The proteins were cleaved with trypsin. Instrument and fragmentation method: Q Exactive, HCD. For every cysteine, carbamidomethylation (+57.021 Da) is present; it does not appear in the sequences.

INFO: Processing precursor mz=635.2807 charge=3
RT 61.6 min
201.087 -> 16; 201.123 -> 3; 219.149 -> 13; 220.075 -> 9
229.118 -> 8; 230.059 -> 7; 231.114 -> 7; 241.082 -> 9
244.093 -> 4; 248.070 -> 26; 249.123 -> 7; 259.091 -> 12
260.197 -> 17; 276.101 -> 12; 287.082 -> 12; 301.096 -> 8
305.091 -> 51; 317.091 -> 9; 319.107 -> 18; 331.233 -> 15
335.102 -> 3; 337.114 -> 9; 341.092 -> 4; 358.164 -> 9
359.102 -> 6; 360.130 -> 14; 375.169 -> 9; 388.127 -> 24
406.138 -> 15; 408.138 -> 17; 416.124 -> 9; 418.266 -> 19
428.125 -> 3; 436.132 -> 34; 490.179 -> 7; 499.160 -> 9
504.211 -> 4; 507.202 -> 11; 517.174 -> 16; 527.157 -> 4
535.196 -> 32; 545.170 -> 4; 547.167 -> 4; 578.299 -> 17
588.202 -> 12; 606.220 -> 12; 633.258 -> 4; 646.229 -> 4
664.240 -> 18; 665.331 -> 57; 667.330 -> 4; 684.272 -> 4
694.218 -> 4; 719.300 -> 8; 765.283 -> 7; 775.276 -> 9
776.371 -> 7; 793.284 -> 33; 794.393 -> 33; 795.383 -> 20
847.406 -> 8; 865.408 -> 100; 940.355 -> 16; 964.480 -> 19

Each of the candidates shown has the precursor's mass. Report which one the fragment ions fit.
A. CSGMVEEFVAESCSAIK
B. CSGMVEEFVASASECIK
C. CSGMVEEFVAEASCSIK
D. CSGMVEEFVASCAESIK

A, which is CSGMVEEFVAESCSAIK.

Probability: 99%
Peak labels: 201.087 internal AE, 201.123 y(4)-NH3^2, 220.075 a(2), 229.118 internal VE, 230.059 b(2)-H2O, 231.114 internal MV, 241.082 internal EE-H2O, 248.070 b(2), 259.091 internal EE, 260.197 y(2), 276.101 internal SGM, 287.082 b(3)-H2O, 301.096 internal CSA-H2O, 305.091 b(3), 317.091 internal SCS-H2O, 319.107 internal CSA, 331.233 y(3), 335.102 internal SCS, 358.164 internal VEE, 375.169 internal SGMV, 406.138 internal SCSA, 408.138 a(4), 418.266 y(4), 436.132 b(4), 507.202 a(5), 535.196 b(5), 578.299 y(5), 646.229 b(6)-H2O, 664.240 b(6), 665.331 y(6), 775.276 b(7)-H2O, 793.284 b(7), 847.406 y(8)-H2O, 865.408 y(8), 940.355 b(8), 964.480 y(9)